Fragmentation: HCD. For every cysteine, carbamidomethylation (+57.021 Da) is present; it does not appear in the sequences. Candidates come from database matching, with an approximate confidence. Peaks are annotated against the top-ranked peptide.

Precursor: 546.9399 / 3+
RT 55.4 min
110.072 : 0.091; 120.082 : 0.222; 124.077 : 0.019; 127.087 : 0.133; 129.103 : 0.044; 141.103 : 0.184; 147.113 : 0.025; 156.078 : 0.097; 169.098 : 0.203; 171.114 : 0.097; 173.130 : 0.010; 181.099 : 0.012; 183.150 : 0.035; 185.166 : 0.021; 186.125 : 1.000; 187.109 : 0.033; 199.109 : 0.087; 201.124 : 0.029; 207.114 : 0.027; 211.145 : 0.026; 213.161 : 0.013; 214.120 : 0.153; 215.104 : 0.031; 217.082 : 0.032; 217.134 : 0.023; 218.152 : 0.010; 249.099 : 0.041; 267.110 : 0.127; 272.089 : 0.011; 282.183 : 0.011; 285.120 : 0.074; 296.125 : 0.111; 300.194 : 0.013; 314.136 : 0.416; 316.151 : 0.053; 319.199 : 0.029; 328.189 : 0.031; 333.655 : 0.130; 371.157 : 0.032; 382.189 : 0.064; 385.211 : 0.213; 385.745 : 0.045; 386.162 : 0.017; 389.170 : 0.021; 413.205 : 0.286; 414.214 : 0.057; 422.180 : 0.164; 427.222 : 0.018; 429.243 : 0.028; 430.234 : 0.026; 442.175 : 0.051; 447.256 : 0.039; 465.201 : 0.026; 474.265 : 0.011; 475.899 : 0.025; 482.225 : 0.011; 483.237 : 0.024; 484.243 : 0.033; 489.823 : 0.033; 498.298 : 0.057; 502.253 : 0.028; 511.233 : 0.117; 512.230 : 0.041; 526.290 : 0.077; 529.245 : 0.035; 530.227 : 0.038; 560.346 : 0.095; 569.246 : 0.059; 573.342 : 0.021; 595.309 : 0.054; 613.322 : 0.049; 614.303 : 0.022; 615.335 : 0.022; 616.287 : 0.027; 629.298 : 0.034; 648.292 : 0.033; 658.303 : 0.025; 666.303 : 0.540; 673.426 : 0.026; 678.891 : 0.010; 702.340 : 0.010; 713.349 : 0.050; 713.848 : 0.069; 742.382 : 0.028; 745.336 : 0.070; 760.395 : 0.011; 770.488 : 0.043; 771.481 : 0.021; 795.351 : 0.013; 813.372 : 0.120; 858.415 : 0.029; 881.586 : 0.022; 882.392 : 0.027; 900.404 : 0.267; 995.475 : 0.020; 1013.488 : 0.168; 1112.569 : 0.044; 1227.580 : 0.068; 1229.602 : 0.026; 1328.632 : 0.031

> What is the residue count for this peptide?
14 amino acid residues.

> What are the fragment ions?
156.078: y1 +H, 285.120: y2 +E, 422.180: y3 +H, 569.246: y4 +F, 666.303: y5 +P, 333.655: y5^2, 813.372: y6 +F, 900.404: y7 +S, 1013.488: y8 +L, 1227.580: y10 +DV, 1328.632: y11 +T, 713.349: y12^2 +P, 475.899: y12^3, 214.120: b2 +NV, 267.110: y2-H2O, 648.292: y5-H2O, 882.392: y7-H2O, 995.475: y8-H2O, 186.125: a2, 171.114: internal-PT-CO, 173.130: internal-LS-CO, 181.099: internal-PT-H2O, 185.166: internal-VL-CO, 187.109: internal-DV-CO, 199.109: internal-PT, 201.124: internal-LS, 213.161: internal-VL, 215.104: internal-DV, 217.082: internal-TD, 282.183: internal-VLS-H2O, 296.125: internal-PTD-H2O, 300.194: internal-VLS, 314.136: internal-PTD, 316.151: internal-TDV, 328.189: internal-DVL, 382.189: internal-PFH, 413.205: internal-VPTD, 511.233: internal-PFHE, 526.290: internal-PTDVL, 613.322: internal-PTDVLS, 110.072: imm(H), 120.082: imm(F), 713.848: y12^2 13C

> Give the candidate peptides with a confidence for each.
#1 NVPTDVLSFPFHEH | 0.99